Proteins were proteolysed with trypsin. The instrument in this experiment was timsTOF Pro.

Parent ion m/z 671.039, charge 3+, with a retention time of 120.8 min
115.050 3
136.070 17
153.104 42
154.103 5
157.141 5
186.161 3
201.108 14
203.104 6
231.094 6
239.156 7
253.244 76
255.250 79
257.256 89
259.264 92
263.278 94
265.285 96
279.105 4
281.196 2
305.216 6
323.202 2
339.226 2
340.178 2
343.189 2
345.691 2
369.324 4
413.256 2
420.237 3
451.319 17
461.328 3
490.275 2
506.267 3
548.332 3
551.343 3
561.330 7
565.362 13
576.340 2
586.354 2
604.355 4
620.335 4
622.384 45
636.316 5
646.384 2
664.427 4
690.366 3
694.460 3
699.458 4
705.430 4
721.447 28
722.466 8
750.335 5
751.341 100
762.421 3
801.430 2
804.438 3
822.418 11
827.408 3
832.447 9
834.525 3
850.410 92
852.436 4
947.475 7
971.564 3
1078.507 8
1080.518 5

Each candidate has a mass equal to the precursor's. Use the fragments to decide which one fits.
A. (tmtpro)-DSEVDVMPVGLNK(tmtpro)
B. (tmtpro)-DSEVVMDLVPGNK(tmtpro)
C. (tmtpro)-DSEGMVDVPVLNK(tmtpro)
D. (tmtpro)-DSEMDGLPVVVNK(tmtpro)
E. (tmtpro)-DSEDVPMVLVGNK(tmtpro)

The answer is E. Series b and y, matched ions: 7 for A, 6 for B, 4 for C, 5 for D and 9 for E.

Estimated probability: 0.99
Peak identities:
305.216	cleaved tag
420.237	b1
451.319	y1
548.332	y2-NH3
565.362	y2
622.384	y3
636.316	b3
721.447	y4
751.341	b4
822.418	a5
850.410	b5
1078.507	b7